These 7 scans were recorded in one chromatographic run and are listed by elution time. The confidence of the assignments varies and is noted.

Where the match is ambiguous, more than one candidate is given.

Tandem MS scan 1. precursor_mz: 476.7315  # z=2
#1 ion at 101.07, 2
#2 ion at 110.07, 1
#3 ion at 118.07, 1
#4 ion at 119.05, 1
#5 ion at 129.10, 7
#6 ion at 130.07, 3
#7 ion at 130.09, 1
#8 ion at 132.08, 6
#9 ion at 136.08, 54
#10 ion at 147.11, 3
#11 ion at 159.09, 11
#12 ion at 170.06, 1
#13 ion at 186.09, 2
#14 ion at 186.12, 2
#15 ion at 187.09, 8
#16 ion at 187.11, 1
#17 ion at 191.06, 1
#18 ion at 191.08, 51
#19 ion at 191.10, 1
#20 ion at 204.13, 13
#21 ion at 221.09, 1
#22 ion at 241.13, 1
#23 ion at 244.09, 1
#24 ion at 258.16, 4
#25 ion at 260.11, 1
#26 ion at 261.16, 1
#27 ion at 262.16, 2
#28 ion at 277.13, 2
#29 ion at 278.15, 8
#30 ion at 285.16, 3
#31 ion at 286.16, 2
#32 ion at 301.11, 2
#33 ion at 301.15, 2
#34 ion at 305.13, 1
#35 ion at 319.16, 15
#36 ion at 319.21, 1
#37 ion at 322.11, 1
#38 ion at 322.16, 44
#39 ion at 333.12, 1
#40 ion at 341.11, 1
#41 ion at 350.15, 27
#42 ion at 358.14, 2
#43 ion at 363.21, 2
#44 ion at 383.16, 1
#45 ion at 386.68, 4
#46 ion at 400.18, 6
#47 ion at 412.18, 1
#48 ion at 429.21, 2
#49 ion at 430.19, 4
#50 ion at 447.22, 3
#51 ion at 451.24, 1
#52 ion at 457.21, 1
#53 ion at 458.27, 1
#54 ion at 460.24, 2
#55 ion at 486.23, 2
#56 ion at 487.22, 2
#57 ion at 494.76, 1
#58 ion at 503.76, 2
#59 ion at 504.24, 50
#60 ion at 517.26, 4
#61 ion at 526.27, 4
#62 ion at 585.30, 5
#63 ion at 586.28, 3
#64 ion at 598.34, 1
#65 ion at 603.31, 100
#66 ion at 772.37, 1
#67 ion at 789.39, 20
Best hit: YWVGQDGK
Estimated confidence: very high
Elemental formula: C44H61N11O13
Calculated monoisotopic mass: 951.4450 Da
Bond coverage: 7 of 7
Organism: Methanococcus maripaludis
Order not fixed by the main ion series: none
Marked peaks:
147.11,y1+ +K
204.13,y2+ +G
319.16,y3+ +D
447.22,y4+ +Q
504.24,y5+ +G
603.31,y6+ +V
789.39,y7+ +W
350.15,b2+ +YW
129.10,y1-H2O+
130.09,y1-NH3+
186.12,y2-H2O+
187.11,y2-NH3+
301.15,y3-H2O+
429.21,y4-H2O+
430.19,y4-NH3+
486.23,y5-H2O+
487.22,y5-NH3+
585.30,y6-H2O+
586.28,y6-NH3+
772.37,y7-NH3+
386.68,y7-NH3++
322.16,a2+
186.09,internal-GQ
244.09,internal-QD
258.16,internal-WV-CO
285.16,internal-VGQ
286.16,internal-WV
301.11,internal-GQD
400.18,internal-VGQD
101.07,immonium Q
136.08,immonium Y
159.09,immonium W

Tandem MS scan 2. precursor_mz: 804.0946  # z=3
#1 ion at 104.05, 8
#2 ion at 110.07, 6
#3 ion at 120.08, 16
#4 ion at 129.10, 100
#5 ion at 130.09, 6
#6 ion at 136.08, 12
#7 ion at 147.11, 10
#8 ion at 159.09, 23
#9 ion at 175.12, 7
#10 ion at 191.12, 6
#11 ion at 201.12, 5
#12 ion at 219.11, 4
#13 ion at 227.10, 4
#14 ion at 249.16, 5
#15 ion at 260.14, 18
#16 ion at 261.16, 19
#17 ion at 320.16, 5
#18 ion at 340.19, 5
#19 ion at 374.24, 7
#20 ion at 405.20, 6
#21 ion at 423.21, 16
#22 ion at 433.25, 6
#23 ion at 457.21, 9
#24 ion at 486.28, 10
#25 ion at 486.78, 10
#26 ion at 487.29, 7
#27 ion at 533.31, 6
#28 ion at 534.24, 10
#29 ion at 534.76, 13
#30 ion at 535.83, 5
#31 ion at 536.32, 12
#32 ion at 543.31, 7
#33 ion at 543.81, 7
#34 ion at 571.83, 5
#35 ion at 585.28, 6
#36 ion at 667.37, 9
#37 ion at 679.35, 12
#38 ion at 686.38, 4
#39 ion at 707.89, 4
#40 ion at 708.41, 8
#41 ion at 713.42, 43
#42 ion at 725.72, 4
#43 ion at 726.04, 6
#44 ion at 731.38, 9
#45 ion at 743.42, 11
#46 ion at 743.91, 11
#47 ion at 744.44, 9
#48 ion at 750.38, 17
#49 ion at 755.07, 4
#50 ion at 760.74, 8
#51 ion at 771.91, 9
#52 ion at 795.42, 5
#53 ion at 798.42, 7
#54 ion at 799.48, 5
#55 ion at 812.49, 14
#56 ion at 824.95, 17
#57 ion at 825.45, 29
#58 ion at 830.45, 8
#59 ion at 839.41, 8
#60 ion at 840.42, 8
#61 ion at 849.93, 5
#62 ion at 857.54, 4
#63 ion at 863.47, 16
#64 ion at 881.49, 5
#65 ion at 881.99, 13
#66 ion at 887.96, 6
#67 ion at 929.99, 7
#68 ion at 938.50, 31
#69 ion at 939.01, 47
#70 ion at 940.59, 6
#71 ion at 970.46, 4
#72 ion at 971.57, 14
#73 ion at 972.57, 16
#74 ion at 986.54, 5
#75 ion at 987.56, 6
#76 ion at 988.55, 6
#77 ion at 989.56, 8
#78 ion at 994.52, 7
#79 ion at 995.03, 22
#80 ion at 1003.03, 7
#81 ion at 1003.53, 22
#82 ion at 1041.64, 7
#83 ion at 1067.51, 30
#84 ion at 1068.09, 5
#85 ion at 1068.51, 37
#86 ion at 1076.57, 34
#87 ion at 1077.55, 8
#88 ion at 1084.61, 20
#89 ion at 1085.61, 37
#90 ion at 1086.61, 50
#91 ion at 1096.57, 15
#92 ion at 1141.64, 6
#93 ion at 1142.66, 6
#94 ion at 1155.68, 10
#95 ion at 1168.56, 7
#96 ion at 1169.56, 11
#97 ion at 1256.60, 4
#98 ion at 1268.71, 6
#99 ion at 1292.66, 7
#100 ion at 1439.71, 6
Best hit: MKYLVEDEFVNTKVPEIINK as its M+1 isotope
Estimated confidence: moderate
Also possible: MKYLVEDEFVN[+0.9840]TKVPEIINK, very low
Deamidation and a 13C precursor both add about 1 Da.
Organism: Methanococcus maripaludis
Marked peaks, taking the likeliest candidate:
147.11,y1+ +K
261.16,y2+ +N
374.24,y3+ +I
713.42,y6+ +PEI
812.49,y7+ +V
940.59,y8+ +K
1041.64,y9+ +T
1155.68,y10+ +N
887.96,y15++
260.14,b2+ +MK
423.21,b3+ +Y
129.10,y1-H2O+
130.09,y1-NH3+
405.20,b3-H2O+
840.42,b14-NH3++
104.05,immonium M
120.08,immonium F
136.08,immonium Y

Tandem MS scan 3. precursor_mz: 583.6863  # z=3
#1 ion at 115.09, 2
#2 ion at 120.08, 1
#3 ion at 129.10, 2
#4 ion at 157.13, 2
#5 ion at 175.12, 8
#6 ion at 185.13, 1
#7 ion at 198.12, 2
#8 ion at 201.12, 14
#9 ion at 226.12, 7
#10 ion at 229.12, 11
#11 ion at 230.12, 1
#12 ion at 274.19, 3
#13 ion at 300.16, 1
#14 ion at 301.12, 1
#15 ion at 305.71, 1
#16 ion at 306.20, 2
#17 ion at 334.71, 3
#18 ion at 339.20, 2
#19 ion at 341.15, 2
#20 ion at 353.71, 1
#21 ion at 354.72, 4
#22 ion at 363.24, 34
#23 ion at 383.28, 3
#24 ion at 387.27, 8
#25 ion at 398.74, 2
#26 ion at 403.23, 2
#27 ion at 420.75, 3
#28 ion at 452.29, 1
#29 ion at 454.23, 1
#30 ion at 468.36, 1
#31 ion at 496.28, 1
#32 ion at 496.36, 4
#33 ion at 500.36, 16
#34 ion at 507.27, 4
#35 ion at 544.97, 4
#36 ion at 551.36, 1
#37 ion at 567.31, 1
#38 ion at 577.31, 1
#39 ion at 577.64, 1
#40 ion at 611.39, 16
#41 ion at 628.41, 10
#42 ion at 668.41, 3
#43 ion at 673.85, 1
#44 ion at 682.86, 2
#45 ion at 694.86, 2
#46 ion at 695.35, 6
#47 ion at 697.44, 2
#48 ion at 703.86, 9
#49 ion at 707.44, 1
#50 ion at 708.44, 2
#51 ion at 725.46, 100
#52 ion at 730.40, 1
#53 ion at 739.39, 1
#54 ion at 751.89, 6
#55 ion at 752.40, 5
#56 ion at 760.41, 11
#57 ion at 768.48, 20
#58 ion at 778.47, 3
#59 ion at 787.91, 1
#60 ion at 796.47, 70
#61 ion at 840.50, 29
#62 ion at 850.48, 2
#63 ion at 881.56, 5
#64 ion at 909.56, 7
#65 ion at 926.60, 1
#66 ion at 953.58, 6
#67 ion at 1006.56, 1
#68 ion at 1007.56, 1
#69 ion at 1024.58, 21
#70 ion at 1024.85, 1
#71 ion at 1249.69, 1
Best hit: RLLLDGGAIDPQLIVR
Estimated confidence: very high
Elemental formula: C78H137N23O22
Calculated monoisotopic mass: 1748.0309 Da
Bond coverage: 12 of 15
Organism: Methanococcus maripaludis
Order not fixed by the main ion series: R1-L3, G7-A8
Marked peaks:
175.12,y1+ +R
274.19,y2+ +V
387.27,y3+ +I
500.36,y4+ +L
628.41,y5+ +Q
363.24,y6++ +P
840.50,y7+ +D
420.75,y7++
953.58,y8+ +I
383.28,b3+ +RLL
496.36,b4+ +L
611.39,b5+ +D
306.20,b5++
668.41,b6+ +G
334.71,b6++
796.47,b8+ +GA
398.74,b8++
909.56,b9+ +I
1024.58,b10+ +D
1249.69,b12+ +PQ
708.44,y6-NH3+
354.72,y6-NH3++
778.47,b8-H2O+
1007.56,b10-NH3+
768.48,a8+
881.56,a9+
157.13,internal-AI-CO
185.13,internal-AI
198.12,internal-PQ-CO
201.12,internal-LD-CO
226.12,internal-PQ
229.12,internal-LD
300.16,internal-AID
301.12,internal-DGGA
339.20,internal-PQL
341.15,internal-DPQ
452.29,internal-PQLI
454.23,internal-IDPQ
551.36,internal-PQLIV

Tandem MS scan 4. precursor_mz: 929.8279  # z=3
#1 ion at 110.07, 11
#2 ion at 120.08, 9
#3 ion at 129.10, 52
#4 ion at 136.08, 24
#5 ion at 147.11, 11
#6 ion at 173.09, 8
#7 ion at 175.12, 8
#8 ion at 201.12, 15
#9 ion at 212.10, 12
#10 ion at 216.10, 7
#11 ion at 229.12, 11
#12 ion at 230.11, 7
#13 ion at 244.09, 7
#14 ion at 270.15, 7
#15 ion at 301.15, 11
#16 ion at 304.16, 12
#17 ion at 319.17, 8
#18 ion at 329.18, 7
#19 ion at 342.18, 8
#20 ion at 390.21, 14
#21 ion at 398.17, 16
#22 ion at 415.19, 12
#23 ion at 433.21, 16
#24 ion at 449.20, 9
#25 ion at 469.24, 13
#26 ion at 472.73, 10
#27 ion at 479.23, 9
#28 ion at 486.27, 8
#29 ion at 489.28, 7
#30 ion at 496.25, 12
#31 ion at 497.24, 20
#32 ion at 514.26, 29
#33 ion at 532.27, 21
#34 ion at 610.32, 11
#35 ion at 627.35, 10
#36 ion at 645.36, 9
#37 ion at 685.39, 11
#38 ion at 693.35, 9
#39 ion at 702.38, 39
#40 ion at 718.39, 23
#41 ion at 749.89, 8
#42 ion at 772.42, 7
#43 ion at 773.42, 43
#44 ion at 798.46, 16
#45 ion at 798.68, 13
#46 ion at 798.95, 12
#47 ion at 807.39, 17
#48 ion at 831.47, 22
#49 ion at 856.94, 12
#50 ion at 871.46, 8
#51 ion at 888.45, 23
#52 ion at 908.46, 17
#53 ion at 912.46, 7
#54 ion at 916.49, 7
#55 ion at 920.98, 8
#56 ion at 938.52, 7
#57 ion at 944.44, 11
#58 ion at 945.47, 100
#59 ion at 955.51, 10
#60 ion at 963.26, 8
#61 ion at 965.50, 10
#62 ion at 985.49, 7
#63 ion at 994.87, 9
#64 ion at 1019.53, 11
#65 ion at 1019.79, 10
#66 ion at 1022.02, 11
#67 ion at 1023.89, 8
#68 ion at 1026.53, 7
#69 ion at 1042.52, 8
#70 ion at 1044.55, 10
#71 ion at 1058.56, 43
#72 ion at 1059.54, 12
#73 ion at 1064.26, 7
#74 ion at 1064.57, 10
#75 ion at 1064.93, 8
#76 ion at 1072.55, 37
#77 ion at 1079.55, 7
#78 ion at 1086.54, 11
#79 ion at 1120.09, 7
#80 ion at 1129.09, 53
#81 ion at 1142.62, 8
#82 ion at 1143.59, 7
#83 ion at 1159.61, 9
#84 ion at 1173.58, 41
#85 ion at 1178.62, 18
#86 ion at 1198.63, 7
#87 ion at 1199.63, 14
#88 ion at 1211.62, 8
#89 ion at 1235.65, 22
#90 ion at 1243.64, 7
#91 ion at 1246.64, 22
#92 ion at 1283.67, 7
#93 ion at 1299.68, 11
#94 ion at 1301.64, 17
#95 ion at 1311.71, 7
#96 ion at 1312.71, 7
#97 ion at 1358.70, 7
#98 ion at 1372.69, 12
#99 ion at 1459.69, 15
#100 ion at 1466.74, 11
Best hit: ATGANVITNIKDLSAQDLGEAGLVEER as its M+3 isotope
Estimated confidence: very high
Elemental formula: C117H198N34O44
Calculated monoisotopic mass: 2783.4301 Da
Bond coverage: 17 of 26
Organism: Methanococcus maripaludis
Order not fixed by the main ion series: A1-T2, T8-I10, K11-D12, S14-D17, L18-E20
Marked peaks:
175.12,y1+ +R
304.16,y2+ +E
433.21,y3+ +E
532.27,y4+ +V
645.36,y5+ +L
702.38,y6+ +G
773.42,y7+ +A
1072.55,y10+ +LGE
1079.55,y20++
871.46,y25+++
173.09,b2+ +AT
230.11,b3+ +G
301.15,b4+ +A
415.19,b5+ +N
514.26,b6+ +V
627.35,b7+ +I
955.51,b10+ +TNI
1198.63,b12+ +KD
1311.71,b13+ +L
856.94,b17++
212.10,b3-H2O+
398.17,b5-NH3+
496.25,b6-H2O+
497.24,b6-NH3+
610.32,b7-NH3+
486.27,a6+
329.18,internal-ITN
342.18,internal-GANV
1199.63,b12+ 13C
1312.71,b13+ 13C

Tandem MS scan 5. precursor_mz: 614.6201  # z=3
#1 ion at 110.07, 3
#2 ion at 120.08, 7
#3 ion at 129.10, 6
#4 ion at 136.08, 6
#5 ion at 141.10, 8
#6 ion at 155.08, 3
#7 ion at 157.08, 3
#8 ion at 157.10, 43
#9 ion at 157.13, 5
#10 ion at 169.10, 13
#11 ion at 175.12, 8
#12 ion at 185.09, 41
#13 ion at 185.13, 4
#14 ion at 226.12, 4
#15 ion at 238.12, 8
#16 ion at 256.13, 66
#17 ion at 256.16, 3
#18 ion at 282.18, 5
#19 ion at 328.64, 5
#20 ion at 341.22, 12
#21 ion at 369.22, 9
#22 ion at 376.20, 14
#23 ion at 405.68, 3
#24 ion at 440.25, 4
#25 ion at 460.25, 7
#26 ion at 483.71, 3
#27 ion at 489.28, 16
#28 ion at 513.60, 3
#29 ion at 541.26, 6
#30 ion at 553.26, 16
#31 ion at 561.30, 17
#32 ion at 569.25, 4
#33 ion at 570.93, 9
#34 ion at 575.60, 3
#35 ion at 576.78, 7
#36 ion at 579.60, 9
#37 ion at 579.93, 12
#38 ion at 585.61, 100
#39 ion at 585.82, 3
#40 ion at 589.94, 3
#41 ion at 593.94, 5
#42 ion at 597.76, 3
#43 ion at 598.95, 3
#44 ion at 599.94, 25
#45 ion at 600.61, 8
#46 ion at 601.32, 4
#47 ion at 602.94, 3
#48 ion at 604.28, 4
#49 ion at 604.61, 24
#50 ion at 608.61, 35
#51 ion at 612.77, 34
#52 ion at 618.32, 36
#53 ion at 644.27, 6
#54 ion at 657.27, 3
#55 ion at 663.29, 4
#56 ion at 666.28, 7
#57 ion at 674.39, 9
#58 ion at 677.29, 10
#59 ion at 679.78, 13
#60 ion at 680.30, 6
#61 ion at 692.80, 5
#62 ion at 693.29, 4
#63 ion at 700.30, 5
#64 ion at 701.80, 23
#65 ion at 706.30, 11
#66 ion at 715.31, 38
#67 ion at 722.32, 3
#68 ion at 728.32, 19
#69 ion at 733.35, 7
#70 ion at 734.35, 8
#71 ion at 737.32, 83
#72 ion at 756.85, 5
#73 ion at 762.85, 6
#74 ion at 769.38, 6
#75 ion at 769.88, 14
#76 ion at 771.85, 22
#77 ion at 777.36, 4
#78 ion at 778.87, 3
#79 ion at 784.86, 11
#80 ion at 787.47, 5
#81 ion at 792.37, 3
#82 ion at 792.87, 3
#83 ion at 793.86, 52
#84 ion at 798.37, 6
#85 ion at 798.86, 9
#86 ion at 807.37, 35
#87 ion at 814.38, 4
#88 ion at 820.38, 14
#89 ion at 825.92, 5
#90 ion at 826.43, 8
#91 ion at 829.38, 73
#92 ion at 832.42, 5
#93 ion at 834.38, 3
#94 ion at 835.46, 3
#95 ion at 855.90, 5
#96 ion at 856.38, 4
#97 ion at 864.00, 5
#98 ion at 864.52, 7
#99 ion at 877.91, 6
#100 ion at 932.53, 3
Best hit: not identified

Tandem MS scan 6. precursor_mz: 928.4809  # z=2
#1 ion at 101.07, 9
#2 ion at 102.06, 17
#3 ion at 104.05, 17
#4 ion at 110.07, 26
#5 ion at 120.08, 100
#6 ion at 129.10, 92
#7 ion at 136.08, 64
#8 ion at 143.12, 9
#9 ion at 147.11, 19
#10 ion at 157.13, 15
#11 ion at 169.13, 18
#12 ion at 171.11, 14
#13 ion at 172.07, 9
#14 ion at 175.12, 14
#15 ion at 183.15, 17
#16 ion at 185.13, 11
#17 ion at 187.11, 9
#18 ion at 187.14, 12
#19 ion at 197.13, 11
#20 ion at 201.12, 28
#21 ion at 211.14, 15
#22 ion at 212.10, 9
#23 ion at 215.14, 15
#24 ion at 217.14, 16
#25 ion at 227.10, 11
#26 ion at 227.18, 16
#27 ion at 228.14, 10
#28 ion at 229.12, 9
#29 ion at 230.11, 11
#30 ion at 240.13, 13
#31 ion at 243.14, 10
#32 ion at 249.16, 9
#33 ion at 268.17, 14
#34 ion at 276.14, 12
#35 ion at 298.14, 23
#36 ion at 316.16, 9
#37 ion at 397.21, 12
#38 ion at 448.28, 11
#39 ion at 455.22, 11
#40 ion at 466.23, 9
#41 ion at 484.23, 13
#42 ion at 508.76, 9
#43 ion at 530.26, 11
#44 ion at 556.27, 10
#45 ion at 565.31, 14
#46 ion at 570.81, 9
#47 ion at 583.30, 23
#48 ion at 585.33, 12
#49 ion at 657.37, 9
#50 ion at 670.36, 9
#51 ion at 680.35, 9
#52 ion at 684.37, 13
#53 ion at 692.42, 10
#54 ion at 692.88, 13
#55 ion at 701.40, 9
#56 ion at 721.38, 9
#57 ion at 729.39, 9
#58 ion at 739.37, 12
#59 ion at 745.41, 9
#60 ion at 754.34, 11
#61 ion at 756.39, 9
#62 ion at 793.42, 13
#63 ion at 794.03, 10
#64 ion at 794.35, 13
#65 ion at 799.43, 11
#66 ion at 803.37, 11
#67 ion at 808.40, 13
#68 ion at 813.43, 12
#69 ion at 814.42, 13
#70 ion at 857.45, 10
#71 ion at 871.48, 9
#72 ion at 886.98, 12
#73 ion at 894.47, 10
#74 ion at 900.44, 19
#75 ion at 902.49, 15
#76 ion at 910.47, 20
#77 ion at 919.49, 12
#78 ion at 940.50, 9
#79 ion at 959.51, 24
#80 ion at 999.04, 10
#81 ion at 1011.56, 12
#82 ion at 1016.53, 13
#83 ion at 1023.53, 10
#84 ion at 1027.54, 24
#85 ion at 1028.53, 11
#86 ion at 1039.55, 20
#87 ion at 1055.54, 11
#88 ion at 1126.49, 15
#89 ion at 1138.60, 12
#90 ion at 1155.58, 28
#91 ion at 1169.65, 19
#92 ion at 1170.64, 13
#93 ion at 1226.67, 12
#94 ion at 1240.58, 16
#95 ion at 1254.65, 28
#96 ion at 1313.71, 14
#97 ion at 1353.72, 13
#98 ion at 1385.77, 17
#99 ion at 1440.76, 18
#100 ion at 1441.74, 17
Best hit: DISVSVVQSFLDDFKR as its M+1 isotope
Estimated confidence: high
Elemental formula: C83H131N21O27
Calculated monoisotopic mass: 1853.9523 Da
Bond coverage: 12 of 15
Organism: Methanococcus maripaludis
Order not fixed by the main ion series: D1-I2, D13-K15
Marked peaks:
175.12,y1+ +R
565.31,y4+ +DFK
680.35,y5+ +D
793.42,y6+ +L
940.50,y7+ +F
1027.54,y8+ +S
1155.58,y9+ +Q
1254.65,y10+ +V
1353.72,y11+ +V
1440.76,y12+ +S
229.12,b2+ +DI
316.16,b3+ +S
298.14,b3-H2O+
397.21,b4-H2O+
201.12,a2+
919.49,prec-NH3++
101.07,immonium Q
120.08,immonium F

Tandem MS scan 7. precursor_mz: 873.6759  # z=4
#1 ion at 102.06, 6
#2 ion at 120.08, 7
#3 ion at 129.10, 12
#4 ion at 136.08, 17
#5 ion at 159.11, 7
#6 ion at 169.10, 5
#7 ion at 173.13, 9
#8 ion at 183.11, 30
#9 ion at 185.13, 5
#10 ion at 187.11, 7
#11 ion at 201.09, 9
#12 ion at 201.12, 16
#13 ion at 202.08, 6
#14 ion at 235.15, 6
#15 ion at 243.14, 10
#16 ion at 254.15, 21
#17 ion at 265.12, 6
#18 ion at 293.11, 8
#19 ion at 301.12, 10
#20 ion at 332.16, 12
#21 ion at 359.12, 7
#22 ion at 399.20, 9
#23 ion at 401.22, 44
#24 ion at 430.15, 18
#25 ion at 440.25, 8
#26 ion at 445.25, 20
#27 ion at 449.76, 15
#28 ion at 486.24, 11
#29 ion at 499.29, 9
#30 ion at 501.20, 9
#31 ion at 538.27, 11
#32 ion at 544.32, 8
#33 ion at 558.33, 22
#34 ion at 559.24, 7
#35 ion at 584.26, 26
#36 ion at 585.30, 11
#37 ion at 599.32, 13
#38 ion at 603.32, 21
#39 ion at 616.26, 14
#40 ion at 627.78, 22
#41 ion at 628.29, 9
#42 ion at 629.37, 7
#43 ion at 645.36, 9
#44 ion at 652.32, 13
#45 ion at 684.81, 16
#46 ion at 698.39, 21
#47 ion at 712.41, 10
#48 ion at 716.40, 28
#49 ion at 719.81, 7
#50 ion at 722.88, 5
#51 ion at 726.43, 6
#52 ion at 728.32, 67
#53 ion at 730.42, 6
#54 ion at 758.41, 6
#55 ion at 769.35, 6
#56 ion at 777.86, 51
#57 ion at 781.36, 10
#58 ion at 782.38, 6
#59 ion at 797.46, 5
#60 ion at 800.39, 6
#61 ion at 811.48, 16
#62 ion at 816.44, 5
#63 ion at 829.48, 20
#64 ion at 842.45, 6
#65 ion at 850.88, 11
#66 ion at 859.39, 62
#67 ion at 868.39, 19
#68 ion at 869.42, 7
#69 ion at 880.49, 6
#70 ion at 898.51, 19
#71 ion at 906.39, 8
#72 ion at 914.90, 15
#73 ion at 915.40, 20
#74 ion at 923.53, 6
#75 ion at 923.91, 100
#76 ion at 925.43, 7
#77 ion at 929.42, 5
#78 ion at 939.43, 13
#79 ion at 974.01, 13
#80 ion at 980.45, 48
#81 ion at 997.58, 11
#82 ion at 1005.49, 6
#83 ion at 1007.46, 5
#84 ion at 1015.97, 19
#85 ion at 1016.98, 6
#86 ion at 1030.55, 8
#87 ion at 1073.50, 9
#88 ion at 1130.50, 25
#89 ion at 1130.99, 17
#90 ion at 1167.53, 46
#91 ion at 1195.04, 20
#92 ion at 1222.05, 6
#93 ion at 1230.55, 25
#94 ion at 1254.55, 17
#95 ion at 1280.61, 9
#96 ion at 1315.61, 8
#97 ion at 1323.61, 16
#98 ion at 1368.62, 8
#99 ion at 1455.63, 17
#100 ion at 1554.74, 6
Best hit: VTAPSYLISVAENDAIEYVSNSPMASENHPER as its M+1 isotope
Estimated confidence: very high
Elemental formula: C150H232N40O54S
Calculated monoisotopic mass: 3489.6358 Da
Bond coverage: 21 of 31
Organism: Methanococcus maripaludis
Order not fixed by the main ion series: V1-T2, A3-I8, S9-V10, P23-M24, P30-R32
Marked peaks:
401.22,y3+ +PER
538.27,y4+ +H
652.32,y5+ +N
781.36,y6+ +E
868.39,y7+ +S
939.43,y8+ +A
1167.53,y10+ +PM
584.26,y10++
1254.55,y11+ +S
627.78,y11++
1368.62,y12+ +N
684.81,y12++
1455.63,y13+ +S
728.32,y13++
777.86,y14++ +V
859.39,y15++ +Y
923.91,y16++ +E
980.45,y17++ +I
1015.97,y18++ +A
1073.50,y19++ +D
1130.50,y20++ +N
1195.04,y21++ +E
1230.55,y22++ +A
1323.61,y24++ +SV
201.12,b2+ +VT
719.81,y13-NH3++
769.35,y14-NH3++
850.88,y15-NH3++
914.90,y16-H2O++
915.40,y16-NH3++
1007.46,y18-NH3++
183.11,b2-H2O+
254.15,b3-H2O+
173.13,a2+
159.11,internal-SV-CO
169.10,internal-AP
185.13,internal-AI
187.11,internal-SV
201.09,internal-AE
202.08,internal-SN
243.14,internal-IE
265.12,internal-EY-CO
293.11,internal-EY
301.12,internal-NDA
359.12,internal-END
102.06,immonium E
136.08,immonium Y

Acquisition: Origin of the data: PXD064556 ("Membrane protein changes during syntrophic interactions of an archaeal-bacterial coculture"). Organisms in this study: Nitratidesulfovibrio vulgaris str. Hildenborough and Methanococcus maripaludis S2. The sample: treatment: monoculture; material: whole cells; medium: CCMA medium, anaerobic, 37 °C; time: stationary phase. The sample was digested using trypsin. Mass spectrometer: Orbitrap Exploris 480. Fragmentation method: HCD.